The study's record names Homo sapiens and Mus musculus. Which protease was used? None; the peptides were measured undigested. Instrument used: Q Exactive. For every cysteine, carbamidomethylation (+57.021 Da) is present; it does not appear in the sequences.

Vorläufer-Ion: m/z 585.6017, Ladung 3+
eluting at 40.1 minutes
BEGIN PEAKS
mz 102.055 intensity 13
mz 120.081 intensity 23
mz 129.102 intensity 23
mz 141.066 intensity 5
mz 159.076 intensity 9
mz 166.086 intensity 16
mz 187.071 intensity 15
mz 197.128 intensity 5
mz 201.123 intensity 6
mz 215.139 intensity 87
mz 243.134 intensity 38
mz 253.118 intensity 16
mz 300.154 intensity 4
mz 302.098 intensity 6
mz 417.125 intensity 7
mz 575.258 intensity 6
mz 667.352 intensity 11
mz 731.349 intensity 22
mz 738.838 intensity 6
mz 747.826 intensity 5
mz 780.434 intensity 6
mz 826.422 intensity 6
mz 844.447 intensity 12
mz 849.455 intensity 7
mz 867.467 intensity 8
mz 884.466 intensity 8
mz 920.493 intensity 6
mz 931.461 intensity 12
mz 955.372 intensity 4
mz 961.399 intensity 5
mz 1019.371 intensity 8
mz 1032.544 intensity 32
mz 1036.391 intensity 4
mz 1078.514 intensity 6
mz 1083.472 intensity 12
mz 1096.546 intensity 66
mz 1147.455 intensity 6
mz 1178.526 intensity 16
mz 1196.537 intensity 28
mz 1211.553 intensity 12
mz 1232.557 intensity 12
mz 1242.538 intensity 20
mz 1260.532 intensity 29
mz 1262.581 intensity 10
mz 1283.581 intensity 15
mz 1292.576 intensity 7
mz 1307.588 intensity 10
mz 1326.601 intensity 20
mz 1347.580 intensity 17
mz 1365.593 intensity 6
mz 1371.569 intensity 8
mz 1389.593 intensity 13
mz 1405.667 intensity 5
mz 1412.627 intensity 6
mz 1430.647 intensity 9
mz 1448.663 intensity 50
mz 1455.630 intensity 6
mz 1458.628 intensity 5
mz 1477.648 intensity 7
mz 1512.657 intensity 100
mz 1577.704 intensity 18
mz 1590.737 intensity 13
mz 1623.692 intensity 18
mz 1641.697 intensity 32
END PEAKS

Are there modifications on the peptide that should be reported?
Affirmative: oxidation on M11.

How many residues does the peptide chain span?
15 residues in total.

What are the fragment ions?
ion	m/z
y(1)	166.086
y(2)	253.118
y(7)	884.466
y(9)	1096.546
y(10)	1211.553
y(11)	1326.601
y(12)	1455.630
y(13)	1512.657
y(14)	1641.697
b(2)	243.134
b(3)	300.154
b(12)	1389.593
y(9)-CH4SO	1032.544
y(13)-CH4SO	1448.663
y(13)-H2O²⁺	747.826
y(14)-CH4SO	1577.704
y(14)-H2O	1623.692
b(12)-H2O	1371.569
a(2)	215.139
int EG-CO	159.076
int EG	187.071
int LS	201.123
int GED	302.098
int GEDD	417.125
int PDRSM[+15.9949]K	731.349
imm. E	102.055
imm. F	120.081

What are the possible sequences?
LEGEDDPDRSM[+15.9949]KLSF
How sure: near certain, 99%
Further peaks fit a co-eluting peptide: KCNTATCATQRLANF (3+, m/z 585.95): b(5) 575.258, y(7) 849.455, y(8) 920.493, b(11) 1292.576, b(12) 1405.667, b(14) 1590.737